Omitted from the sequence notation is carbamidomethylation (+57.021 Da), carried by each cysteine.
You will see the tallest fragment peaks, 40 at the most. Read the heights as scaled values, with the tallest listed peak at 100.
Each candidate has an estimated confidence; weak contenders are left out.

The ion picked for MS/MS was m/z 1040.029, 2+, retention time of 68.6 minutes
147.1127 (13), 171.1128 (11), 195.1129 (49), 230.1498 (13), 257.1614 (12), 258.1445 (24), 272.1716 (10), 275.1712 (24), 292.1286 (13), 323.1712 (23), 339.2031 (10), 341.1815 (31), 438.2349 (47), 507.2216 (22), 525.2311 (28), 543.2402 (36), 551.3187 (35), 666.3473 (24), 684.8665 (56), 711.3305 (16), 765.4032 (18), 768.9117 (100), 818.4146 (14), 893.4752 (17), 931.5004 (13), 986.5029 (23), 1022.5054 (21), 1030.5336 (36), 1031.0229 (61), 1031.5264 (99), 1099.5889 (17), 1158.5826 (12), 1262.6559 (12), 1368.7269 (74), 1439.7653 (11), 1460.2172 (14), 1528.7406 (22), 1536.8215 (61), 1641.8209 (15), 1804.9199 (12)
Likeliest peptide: (+42.01)-LGQSDPAPLQHQVDIYQK
Chance of being right: 0.60
Interpreted peaks: 147.1127 is y1 +K, 275.1712 is y2 +Q, 438.2349 is y3 +Y, 551.3187 is y4 +I, 666.3473 is y5 +D, 893.4752 is y7 +QV, 1030.5336 is y8 +H, 1158.5826 is y9 +Q, 1368.7269 is y11 +PL, 684.8665 is y11++, 1439.7653 is y12 +A, 1536.8215 is y13 +P, 768.9117 is y13++, 341.1815 is b3 +(+42.01)-LGQ, 543.2402 is b5 +SD, 711.3305 is b7 +PA, 1528.7406 is b14, 1641.8209 is b15 +I, 257.1614 is y2-H2O, 258.1445 is y2-NH3, 195.1129 is b2-H2O, 323.1712 is b3-H2O, 525.2311 is b5-H2O, 1031.0229 is p-H2O++, 292.1286 is int. YQ, 339.2031 is int. PLQ, 1031.5264 is p-H2O++ isotope

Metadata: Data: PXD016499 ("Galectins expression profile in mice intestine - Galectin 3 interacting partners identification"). Sample organism: Mus musculus. Sample conditions: strain: C57BL/6; material: jejunum enterocytes. The proteins were cleaved with trypsin. Fragmentation by HCD.